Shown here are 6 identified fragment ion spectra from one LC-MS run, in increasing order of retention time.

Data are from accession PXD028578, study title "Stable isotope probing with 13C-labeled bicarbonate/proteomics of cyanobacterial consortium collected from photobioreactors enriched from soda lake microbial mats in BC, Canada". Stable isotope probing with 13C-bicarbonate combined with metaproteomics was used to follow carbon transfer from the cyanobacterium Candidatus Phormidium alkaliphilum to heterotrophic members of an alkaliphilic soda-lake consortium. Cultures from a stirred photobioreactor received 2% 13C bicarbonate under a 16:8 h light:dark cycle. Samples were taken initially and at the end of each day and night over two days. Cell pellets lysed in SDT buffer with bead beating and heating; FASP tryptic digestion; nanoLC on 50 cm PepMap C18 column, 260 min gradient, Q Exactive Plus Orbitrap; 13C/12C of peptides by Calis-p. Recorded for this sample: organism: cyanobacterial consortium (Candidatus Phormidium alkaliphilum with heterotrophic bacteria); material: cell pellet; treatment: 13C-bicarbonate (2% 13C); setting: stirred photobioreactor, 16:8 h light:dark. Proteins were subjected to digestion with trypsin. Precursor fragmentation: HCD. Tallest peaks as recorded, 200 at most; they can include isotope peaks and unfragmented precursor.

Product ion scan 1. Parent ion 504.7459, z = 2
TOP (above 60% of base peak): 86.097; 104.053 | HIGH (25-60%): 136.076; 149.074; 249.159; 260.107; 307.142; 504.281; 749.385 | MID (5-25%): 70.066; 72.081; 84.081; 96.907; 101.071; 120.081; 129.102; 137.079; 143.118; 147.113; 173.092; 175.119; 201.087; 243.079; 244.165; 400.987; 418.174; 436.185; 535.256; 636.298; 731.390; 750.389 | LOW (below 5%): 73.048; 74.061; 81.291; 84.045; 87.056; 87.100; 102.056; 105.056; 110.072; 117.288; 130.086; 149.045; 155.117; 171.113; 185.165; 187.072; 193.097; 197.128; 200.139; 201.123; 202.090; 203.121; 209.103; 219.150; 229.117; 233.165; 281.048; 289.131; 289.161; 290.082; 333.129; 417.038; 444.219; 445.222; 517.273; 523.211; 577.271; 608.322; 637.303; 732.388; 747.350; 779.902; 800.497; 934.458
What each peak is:
- 72.081: Imm-V
- 74.061: Imm-T
- 84.045: Imm-E-H2O
- 84.081: Imm-K-NH3
- 86.097: Imm-L/I
- 87.100: Imm-L/I isotope
- 101.071: Imm-Q
- 102.056: Imm-E
- 104.053: Imm-M
- 105.056: Imm-M isotope
- 129.102: y1-H2O
- 130.086: y1-NH3
- 147.113: y1
- 201.123: internal TV
- 229.117: internal VE
- 243.079: b2-NH3
- 260.107: b2
- 289.131: y2-H2O
- 290.082: internal EC[+57.0215]
- 307.142: y2
- 418.174: y3-H2O
- 436.185: y3
- 535.256: y4
- 636.298: y5
- 637.303: y5 isotope
- 749.385: y6
- 750.389: y6 isotope
Candidate: MQLTVEC[+57.0215]K
Probability correct: 0.99
Alternatives: n/a
Matched intensity: 54% | Neutral mass: 1007.477 Da

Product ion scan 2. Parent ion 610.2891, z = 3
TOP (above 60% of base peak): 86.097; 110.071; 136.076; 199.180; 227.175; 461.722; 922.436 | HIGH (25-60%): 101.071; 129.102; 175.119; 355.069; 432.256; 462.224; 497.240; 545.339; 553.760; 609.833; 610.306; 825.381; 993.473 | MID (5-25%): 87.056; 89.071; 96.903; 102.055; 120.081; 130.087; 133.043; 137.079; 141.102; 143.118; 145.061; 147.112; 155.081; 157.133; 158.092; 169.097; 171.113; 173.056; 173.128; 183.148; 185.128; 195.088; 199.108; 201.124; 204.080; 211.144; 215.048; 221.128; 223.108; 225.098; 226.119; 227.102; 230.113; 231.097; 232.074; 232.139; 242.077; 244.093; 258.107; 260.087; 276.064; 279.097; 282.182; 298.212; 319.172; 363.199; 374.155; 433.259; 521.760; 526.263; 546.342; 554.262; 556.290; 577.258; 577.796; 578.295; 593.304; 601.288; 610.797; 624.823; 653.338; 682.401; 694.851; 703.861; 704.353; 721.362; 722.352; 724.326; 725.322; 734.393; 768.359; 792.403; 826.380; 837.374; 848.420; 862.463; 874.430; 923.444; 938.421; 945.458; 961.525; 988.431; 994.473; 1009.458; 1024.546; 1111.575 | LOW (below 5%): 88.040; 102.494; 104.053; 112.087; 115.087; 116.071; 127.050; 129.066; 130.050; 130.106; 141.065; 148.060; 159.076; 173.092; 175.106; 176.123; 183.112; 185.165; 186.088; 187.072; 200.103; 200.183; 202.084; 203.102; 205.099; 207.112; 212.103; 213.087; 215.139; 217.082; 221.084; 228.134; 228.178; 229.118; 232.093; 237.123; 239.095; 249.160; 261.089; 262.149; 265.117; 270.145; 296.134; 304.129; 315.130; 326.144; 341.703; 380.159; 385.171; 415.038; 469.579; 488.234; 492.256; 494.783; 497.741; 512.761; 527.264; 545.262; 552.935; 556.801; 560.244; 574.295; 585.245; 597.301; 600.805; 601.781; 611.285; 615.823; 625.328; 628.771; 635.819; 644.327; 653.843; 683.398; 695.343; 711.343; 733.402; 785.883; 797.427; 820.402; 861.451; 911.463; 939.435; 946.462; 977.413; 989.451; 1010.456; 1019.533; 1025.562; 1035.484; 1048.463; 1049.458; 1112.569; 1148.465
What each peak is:
- 86.097: Imm-L/I
- 87.056: Imm-N
- 88.040: a1
- 110.071: Imm-H
- 112.087: Imm-R-NH3
- 136.076: Imm-Y
- 137.079: Imm-Y isotope
- 145.061: a2
- 158.092: y1-NH3
- 173.056: b2
- 175.119: y1
- 176.123: y1 isotope
- 232.093: a3
- 242.077: b3-H2O
- 260.087: b3
- 261.089: b3 isotope
- 262.149: y2
- 296.134: internal TGH
- 319.172: y3
- 341.703: y6^2
- 432.256: y4
- 433.259: y4 isotope
- 545.339: y5
- 546.342: y5 isotope
- 556.290: y10^2
- 615.823: y11-H2O^2
- 624.823: y11^2
- 625.328: y11^2 isotope
- 644.327: y12-H2O^2
- 653.338: y12^2
- 653.843: y12^2 isotope
- 682.401: y6
- 694.851: y13-H2O^2
- 695.343: y13-NH3^2
- 703.861: y13^2
- 797.427: y7
- 820.402: y15-NH3^2
- 848.420: y16-H2O^2
- 911.463: y8
- 1024.546: y9
- 1111.575: y10
- 1112.569: y10 isotope
Candidate: DGSYTGHSLNDHILGSR
Probability correct: 0.99
Alternatives: n/a
Matched intensity: 28% | Neutral mass: 1827.845 Da

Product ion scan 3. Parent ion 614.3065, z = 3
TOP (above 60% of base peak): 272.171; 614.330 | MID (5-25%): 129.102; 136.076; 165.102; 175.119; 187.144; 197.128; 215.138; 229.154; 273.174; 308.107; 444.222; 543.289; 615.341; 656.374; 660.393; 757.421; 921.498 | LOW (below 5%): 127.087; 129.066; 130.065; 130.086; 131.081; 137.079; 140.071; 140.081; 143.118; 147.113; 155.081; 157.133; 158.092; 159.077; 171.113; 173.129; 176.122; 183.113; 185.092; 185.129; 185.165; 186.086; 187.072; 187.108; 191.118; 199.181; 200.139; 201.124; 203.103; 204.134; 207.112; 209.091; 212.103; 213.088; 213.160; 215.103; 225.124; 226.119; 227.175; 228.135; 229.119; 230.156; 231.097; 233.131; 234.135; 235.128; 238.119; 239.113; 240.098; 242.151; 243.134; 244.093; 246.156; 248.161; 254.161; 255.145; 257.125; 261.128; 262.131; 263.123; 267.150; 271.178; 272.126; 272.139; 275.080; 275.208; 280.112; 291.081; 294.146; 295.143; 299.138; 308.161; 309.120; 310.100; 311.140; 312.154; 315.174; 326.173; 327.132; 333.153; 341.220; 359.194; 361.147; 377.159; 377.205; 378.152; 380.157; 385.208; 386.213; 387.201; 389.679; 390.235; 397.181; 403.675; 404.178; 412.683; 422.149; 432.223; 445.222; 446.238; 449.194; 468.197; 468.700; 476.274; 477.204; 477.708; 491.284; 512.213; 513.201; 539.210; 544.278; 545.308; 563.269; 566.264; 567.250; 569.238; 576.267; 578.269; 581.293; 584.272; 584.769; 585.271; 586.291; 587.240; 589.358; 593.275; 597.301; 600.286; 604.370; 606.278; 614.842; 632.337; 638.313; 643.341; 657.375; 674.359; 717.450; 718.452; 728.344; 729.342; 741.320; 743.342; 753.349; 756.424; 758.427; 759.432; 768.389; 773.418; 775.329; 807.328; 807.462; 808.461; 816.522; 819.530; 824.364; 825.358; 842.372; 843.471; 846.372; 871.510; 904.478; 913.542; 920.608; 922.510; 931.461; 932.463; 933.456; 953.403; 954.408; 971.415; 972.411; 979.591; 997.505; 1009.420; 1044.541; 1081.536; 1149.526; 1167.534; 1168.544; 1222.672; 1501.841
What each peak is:
- 127.087: internal GP-CO
- 131.081: internal TG-CO
- 155.081: internal GP
- 158.092: y1-NH3
- 159.077: internal TG
- 175.119: y1
- 176.122: y1 isotope
- 185.092: internal DP-CO
- 185.165: internal LV-CO
- 187.144: internal LT-CO
- 197.128: internal LT-H2O
- 203.103: internal TE-CO
- 212.103: internal GPG
- 213.088: internal DP
- 213.160: internal LV
- 215.138: internal LT
- 225.124: internal EL-H2O
- 231.097: internal TE
- 239.113: b2-H2O
- 240.098: b2-NH3
- 243.134: internal EL
- 254.161: y2-H2O
- 255.145: y2-NH3
- 257.125: b2
- 272.126: internal VGD
- 272.171: y2
- 273.174: y2 isotope
- 327.132: internal GDGP
- 385.208: internal LVGD
- 387.201: y3
- 397.181: b4-H2O
- 444.222: y4
- 445.222: y4 isotope
- 512.213: b5-H2O
- 543.289: y5
- 569.238: b6-H2O
- 587.240: b6
- 656.374: y6
- 657.375: y6 isotope
- 741.320: b8
- 757.421: y7
- 758.427: y7 isotope
- 759.432: y7 2nd isotope
- 842.372: b9
- 953.403: b10-H2O
- 954.408: b10-H2O isotope
- 971.415: b10
- 972.411: b10 isotope
- 1167.534: b12-H2O
- 1168.544: b12-H2O isotope
Candidate: QQTGDGPGTELTLVGDPR
Probability correct: 0.90
Alternatives: n/a
Matched intensity: 40% | Neutral mass: 1839.898 Da
Probably co-isolated: FC[+57.0215]NFALVETK, 2+, precursor 614.80. Ions: y1 147.113, y2 248.161, b2 308.107, y3 377.205, b3 422.149, y4 476.274, y5 589.358, y6 660.393, y7 807.462, y9 1081.536

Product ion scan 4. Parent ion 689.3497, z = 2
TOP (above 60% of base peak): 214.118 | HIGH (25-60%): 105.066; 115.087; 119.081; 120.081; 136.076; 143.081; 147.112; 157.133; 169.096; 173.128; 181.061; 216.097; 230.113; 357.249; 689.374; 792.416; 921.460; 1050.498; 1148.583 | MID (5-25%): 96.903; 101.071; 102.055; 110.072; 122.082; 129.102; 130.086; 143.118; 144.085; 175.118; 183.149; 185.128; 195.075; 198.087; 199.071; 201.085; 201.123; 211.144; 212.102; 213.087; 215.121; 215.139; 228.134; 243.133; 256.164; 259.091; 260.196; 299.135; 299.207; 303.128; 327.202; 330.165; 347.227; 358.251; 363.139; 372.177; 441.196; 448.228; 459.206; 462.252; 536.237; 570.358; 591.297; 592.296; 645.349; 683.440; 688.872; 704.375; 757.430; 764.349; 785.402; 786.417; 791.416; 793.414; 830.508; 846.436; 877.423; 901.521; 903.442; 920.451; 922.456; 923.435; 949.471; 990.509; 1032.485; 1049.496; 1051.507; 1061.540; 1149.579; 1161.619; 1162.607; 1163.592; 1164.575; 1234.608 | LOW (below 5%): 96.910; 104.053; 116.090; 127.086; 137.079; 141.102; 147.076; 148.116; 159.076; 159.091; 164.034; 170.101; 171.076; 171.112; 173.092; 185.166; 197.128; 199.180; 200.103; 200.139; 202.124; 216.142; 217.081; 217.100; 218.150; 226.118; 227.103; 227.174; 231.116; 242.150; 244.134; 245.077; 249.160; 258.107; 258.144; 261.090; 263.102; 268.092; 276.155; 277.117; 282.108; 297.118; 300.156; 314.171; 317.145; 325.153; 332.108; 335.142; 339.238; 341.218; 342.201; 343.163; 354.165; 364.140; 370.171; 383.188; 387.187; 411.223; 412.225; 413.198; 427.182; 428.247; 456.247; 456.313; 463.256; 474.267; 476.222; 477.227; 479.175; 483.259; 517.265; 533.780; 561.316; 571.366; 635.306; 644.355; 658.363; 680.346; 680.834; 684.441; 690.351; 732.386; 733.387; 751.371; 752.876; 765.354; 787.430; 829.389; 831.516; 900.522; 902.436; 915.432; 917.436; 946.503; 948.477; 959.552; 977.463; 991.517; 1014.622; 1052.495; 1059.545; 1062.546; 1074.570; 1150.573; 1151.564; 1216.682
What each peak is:
- 101.071: Imm-Q
- 102.055: Imm-E
- 104.053: Imm-M
- 129.102: y1-H2O
- 130.086: y1-NH3
- 147.112: y1
- 148.116: y1 isotope
- 212.102: b2-H2O
- 213.087: b2-NH3
- 230.113: b2
- 231.116: b2 isotope
- 258.144: y2-H2O
- 276.155: y2
- 299.135: b3-H2O
- 317.145: b3
- 370.171: b4-H2O
- 387.187: y3-H2O
- 483.259: b5-H2O
- 536.237: y4
- 635.306: y5
- 680.346: precursor-H2O^2
- 680.834: precursor-NH3^2
- 764.349: y6
- 765.354: y6 isotope
- 990.509: y8
- 991.517: y8 isotope
- 1148.583: y10
- 1149.579: y10 isotope
Candidate: TQSALLEVMEEK
Probability correct: 0.90
Alternatives: n/a
Matched intensity: 14% | Neutral mass: 1376.685 Da

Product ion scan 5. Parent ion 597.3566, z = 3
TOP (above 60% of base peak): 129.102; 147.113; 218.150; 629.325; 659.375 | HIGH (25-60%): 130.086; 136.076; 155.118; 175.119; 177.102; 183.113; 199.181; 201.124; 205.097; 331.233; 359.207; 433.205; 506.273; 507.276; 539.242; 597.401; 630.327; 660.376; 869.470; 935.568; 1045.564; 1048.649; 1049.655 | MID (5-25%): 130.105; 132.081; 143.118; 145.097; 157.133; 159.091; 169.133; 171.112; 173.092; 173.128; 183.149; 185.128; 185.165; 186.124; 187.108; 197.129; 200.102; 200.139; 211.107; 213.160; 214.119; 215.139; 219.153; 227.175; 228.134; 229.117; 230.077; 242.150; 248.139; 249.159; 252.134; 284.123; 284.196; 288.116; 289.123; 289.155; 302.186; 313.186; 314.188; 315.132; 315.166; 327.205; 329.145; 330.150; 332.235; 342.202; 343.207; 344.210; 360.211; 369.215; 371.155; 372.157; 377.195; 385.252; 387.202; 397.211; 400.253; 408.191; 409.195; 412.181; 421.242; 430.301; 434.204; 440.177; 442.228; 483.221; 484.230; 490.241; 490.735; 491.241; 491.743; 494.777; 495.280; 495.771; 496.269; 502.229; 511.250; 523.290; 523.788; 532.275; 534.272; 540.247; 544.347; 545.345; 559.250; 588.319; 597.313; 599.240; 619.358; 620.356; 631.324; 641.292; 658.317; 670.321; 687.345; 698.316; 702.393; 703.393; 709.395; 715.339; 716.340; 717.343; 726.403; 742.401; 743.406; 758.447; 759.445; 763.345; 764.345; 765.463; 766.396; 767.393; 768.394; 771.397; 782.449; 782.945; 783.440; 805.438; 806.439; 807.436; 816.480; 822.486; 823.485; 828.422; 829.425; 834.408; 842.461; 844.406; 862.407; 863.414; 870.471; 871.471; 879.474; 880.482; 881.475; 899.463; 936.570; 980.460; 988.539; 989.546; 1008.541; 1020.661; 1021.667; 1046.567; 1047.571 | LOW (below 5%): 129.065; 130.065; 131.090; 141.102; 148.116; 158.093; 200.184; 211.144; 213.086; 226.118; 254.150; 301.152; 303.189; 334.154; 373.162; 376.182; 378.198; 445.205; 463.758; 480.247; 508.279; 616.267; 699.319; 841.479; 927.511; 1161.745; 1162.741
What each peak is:
- 129.102: y1-H2O
- 130.086: y1-NH3
- 130.105: y1-H2O isotope
- 131.090: y1-NH3 isotope
- 147.113: y1
- 148.116: y1 isotope
- 199.181: a2
- 200.184: a2 isotope
- 214.119: internal VGG
- 227.175: b2
- 230.077: internal GGD
- 254.150: internal PVG
- 284.196: internal LLG
- 301.152: y3-H2O
- 315.166: y7^2
- 376.182: y4
- 433.205: y5
- 434.204: y5 isotope
- 483.221: internal PVGGGD
- 532.275: y6
- 629.325: y7
- 630.327: y7 isotope
- 765.463: b7
- 782.449: y16^2
- 782.945: y16^2 isotope
- 822.486: b17^2
- 935.568: b9
- 936.570: b9 isotope
- 1020.661: a10
- 1021.667: a10 isotope
- 1048.649: b10
- 1049.655: b10 isotope
- 1161.745: b11
- 1162.741: b11 isotope
Candidate: ILLGRPDVALIPVGGGDK
Probability correct: 0.90
Alternatives: n/a
Matched intensity: 27% | Neutral mass: 1789.048 Da

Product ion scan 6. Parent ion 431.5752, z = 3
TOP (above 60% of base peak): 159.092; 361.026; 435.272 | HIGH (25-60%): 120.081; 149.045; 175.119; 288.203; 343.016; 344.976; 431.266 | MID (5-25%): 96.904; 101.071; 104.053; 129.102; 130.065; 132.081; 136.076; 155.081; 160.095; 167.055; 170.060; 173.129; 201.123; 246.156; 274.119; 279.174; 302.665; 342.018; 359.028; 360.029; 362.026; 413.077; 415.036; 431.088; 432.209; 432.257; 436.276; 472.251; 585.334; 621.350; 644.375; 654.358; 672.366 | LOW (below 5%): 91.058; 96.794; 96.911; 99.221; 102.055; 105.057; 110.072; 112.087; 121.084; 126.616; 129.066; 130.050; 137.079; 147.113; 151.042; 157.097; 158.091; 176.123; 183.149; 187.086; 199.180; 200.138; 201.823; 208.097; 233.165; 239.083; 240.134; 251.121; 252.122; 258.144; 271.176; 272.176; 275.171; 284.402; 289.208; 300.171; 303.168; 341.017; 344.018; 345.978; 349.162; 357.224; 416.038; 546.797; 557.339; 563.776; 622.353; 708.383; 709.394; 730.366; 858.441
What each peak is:
- 112.087: Imm-R-NH3
- 120.081: Imm-F
- 121.084: Imm-F isotope
- 158.091: y1-NH3
- 159.092: Imm-W
- 160.095: Imm-W isotope
- 173.129: a2
- 175.119: y1
- 176.123: y1 isotope
- 201.123: b2
- 271.176: y2-NH3
- 274.119: internal SW
- 288.203: y2
- 289.208: y2 isotope
- 302.665: y4-NH3^2
- 303.168: y4-NH3^2 isotope
- 357.224: b3
- 435.272: y3
- 436.276: y3 isotope
- 472.251: b4
- 546.797: y8^2
- 557.339: a5
- 585.334: b5
- 621.350: y4
- 622.353: y4 isotope
- 644.375: a6
- 654.358: b6-H2O
- 672.366: b6
- 708.383: y5
- 858.441: b7
Candidate: SLRDLSWFLR
Probability correct: 0.99
Alternatives: n/a
Matched intensity: 43% | Neutral mass: 1291.704 Da